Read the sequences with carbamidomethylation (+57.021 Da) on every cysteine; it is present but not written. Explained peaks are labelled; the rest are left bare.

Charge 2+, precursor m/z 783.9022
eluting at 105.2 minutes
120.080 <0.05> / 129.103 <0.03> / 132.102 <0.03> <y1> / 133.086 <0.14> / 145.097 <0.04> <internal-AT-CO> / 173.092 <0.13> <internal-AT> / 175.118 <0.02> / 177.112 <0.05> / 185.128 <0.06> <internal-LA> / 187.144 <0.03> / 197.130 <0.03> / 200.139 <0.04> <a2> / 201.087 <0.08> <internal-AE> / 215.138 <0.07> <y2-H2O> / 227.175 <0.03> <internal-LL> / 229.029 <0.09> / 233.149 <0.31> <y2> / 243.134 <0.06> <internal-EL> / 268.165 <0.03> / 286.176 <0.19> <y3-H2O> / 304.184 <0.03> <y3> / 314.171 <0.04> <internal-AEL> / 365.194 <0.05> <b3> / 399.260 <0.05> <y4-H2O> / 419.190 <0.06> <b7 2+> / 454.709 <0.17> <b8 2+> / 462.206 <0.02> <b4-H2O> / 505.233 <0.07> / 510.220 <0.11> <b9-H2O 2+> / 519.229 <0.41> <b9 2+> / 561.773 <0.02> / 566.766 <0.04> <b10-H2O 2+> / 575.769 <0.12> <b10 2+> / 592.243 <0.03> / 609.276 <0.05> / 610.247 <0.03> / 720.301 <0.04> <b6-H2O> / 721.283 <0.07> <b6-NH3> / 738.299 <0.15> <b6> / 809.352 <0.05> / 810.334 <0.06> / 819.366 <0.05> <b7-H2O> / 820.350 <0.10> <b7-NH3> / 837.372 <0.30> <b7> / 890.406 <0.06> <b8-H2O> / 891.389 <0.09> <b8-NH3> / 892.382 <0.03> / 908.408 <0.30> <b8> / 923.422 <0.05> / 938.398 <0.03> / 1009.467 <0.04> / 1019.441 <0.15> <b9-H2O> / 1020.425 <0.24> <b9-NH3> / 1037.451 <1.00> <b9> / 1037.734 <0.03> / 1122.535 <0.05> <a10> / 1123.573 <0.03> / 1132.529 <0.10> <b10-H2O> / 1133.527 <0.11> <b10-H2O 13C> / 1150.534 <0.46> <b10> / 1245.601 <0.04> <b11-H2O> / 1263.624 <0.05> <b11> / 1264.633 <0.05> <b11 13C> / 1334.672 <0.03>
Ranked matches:
1. QVHDEEVAELLATL (confidence 99%)
Mods: none; Monoisotopic mass: 1565.7937 Da; Error: -2.5 ppm; Explained intensity: 85%; Bond coverage: 9 of 13; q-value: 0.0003; Protein: Alpha-internexin (INA, Q16352); Peptide ends: one end was not made by the enzyme

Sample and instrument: Species sampled: Homo sapiens. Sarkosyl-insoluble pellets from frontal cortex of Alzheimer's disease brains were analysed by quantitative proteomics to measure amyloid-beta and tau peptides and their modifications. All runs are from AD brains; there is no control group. Experimental condition: material: frontal cortex; clinical group: Alzheimer's disease. The peptides result from digestion with trypsin. Fragmentation: HCD; instrument: Orbitrap Eclipse.